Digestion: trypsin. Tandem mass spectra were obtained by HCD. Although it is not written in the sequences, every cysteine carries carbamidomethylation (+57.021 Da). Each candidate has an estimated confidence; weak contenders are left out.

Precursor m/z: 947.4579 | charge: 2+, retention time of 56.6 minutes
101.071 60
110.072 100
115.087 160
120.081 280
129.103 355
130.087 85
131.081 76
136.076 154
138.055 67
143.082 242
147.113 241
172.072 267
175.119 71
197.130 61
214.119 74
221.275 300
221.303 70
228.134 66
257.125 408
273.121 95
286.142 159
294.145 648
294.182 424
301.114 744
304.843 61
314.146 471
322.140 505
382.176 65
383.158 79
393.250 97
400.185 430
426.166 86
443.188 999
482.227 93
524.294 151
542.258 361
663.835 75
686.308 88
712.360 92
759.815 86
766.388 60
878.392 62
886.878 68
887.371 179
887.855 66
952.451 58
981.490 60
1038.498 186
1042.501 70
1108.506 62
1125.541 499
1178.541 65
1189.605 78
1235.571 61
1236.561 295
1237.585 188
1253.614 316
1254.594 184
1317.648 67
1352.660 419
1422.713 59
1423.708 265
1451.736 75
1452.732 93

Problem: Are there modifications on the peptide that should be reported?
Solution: Yes. To report: carbamylation on the N-terminus.

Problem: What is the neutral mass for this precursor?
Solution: That works out to 1892.901 Da: (m/z − 1.00728) × 2.

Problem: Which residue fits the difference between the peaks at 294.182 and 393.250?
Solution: That is a gap of 99.068, so it matches valine (V) (residue mass 99.068).

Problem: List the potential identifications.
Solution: (+43.01)-VNGEVVQSGNTNQMVFK
Reliability: 99%
Close rivals: none close

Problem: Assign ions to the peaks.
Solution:
  147.113 y1
  294.182 y2
  393.250 y3
  524.294 y4
  766.388 y6
  981.490 y8
  1038.498 y9
  1125.541 y10
  1253.614 y11
  1352.660 y12
  1451.736 y13
  143.082 b1
  257.125 b2
  314.146 b3
  443.188 b4
  542.258 b5
  129.103 y1-H2O
  130.087 y1-NH3
  1108.506 y10-NH3
  1235.571 y11-H2O
  1236.561 y11-NH3
  426.166 b4-NH3
  115.087 a1
  172.072 int. NG
  228.134 int. VQ
  273.121 int. QSG
  286.142 int. GEV
  301.114 int. NGE
  400.185 int. NGEV
  101.071 imm. Q
  120.081 imm. F
  1452.732 y13 isotope

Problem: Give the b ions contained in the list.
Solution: b1, b2, b3, b4 and b5.

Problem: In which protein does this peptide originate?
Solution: Oxaloacetate tautomerase FAHD2A, mitochondrial (FAHD2A, Q96GK7), residues 239 to 255.

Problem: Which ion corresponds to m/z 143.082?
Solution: The peak at m/z 143.082 is b1: the first residue (V), charge 1+.